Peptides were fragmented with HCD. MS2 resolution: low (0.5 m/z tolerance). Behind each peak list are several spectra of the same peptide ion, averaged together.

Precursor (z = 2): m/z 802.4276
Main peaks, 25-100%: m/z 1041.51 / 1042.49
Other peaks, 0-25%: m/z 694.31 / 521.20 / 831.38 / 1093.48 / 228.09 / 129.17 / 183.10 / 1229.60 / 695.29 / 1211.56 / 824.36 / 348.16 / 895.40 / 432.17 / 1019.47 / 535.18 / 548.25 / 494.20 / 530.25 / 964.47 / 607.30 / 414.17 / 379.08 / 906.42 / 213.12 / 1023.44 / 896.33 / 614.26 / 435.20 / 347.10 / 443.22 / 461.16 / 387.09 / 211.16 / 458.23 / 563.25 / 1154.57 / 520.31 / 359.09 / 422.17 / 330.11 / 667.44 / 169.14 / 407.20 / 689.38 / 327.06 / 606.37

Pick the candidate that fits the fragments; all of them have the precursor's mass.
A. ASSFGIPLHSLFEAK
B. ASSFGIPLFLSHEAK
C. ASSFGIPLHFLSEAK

A, peptide ASSFGIPLHSLFEAK. The matched b and y ions number 11 for A, 9 for B and 9 for C.

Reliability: 99%
Fragment annotation: 347.10 = y3 +EAK, 494.20 = y4 +F, 607.30 = y5 +L, 694.31 = y6 +S, 831.38 = y7 +H, 1041.51 = y9 +PL, 521.20 = y9++, 1154.57 = y10 +I, 1211.56 = y11 +G, 606.37 = y11++, 563.25 = b6, 129.17 = y1-H2O, 330.11 = y3-NH3, 407.20 = y7-H2O++, 1023.44 = y9-H2O, 228.09 = b3-H2O, 432.17 = b5-H2O, 1093.48 = b11-NH3, 422.17 = a5, 535.18 = a6, 1229.60 = a12, 1042.49 = y9 isotope